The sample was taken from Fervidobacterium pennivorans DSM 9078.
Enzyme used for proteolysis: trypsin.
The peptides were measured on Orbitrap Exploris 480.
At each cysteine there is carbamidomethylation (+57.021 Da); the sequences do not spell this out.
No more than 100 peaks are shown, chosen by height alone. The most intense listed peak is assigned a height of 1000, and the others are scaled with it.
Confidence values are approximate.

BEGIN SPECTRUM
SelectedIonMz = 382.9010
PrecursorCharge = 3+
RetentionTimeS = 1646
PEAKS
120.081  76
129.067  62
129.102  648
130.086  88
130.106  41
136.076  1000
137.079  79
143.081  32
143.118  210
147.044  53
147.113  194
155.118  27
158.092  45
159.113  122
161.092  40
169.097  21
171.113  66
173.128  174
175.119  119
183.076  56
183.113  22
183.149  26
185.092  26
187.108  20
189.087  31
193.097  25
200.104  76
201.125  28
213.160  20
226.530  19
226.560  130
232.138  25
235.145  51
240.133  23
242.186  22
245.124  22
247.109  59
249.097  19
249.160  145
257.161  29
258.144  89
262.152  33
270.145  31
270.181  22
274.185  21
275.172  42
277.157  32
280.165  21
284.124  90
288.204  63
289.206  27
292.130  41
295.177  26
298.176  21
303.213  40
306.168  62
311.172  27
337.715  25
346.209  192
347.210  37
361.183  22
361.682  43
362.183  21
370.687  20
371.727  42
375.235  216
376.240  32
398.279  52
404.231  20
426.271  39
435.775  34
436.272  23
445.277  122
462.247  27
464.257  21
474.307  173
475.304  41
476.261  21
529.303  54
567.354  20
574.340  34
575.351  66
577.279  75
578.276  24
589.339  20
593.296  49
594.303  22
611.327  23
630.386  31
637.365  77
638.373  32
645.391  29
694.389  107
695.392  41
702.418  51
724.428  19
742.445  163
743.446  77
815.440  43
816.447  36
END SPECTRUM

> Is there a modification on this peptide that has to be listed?
No, nothing to report.

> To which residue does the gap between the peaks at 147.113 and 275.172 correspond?
With a residue mass of 128.059, glutamine (Q) matches the gap of 128.059.

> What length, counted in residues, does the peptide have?
Number of residues: 9.

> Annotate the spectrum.
y1-18: 129.10
y1-17: 130.09
y1-18 13C: 130.11
immonium Y: 136.08
immonium Y 13C: 137.08
y1: 147.11
b2: 242.19
y2-18: 257.16
y2-17: 258.14
y2: 275.17
y6^2: 371.73
b5: 630.39
y5: 645.39
y6-18: 724.43
y6: 742.45
y6 13C: 743.45

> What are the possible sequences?
IKYPKELQK (prob. 99%)